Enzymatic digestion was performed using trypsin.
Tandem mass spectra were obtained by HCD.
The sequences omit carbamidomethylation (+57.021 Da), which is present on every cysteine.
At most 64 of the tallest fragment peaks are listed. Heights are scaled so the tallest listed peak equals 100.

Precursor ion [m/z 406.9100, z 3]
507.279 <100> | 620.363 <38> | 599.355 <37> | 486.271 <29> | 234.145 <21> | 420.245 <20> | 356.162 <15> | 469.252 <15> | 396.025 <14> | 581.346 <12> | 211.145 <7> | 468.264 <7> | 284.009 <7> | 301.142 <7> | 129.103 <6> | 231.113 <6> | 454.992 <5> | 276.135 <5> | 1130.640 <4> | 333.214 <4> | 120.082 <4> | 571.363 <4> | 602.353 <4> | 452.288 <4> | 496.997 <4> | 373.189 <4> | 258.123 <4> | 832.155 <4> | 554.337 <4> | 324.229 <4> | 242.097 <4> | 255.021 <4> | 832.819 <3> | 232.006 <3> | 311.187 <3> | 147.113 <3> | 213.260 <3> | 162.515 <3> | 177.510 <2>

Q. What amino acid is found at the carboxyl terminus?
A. Residue: lysine (K).

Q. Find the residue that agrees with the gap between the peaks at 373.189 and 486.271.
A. They sit 113.082 apart, and that matches leucine or isoleucine (L/I) (residue mass 113.084).

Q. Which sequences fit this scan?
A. QFPLIISSVSK
ID confidence: confident, 99%

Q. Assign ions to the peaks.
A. Imm-F = 120.082; y1-H2O = 129.103; y1 = 147.113; int PL = 211.145; y2 = 234.145; b2-H2O = 258.123; b2 = 276.135; int PLI = 324.229; y3 = 333.214; b3-NH3 = 356.162; b3 = 373.189; y4 = 420.245; b4-H2O = 468.264; b4 = 486.271; y5 = 507.279; a5 = 571.363; b5-H2O = 581.346; b5 = 599.355; y6-H2O = 602.353; y6 = 620.363

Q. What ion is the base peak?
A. It is y5 at m/z 507.279: the last 5 residues (SSVSK), charge 1+.